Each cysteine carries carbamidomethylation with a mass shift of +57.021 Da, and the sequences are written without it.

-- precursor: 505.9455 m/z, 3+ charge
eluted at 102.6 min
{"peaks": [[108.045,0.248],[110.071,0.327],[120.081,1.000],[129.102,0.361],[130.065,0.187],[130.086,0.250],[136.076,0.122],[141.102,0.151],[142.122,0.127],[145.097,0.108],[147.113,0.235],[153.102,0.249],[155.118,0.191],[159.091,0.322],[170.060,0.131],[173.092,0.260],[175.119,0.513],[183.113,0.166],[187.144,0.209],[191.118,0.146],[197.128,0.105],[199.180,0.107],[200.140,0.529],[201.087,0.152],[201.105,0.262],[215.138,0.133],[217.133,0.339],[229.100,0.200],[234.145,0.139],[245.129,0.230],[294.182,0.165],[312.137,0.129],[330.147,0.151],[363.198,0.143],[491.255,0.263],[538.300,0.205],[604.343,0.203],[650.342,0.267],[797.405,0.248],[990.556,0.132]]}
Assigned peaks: y1 +R at 175.119 | y3 +ST at 363.198 | y4 +Q at 491.255 | y5 +L at 604.343 | a2 at 200.140
Candidate sequences:
1. NIPMTLELLQSTR - 90%
Modified residues: none
Theoretical neutral mass: 1514.8127 Da
Intensity explained: 18%
From protein: Transcription elongation factor A protein 1 (TCEA1, P23193)
Location: 33-45

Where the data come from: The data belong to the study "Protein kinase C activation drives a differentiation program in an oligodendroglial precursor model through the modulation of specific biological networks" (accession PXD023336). Biological source: Homo sapiens. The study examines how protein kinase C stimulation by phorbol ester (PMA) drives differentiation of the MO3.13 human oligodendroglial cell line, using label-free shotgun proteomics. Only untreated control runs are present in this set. Sample conditions: strain: MO3.13 oligodendroglial cell line; material: cells; treatment: untreated control; medium: DMEM high glucose with 10% FBS. The protease here was trypsin. Note that the data were acquired on Q Exactive with HCD fragmentation.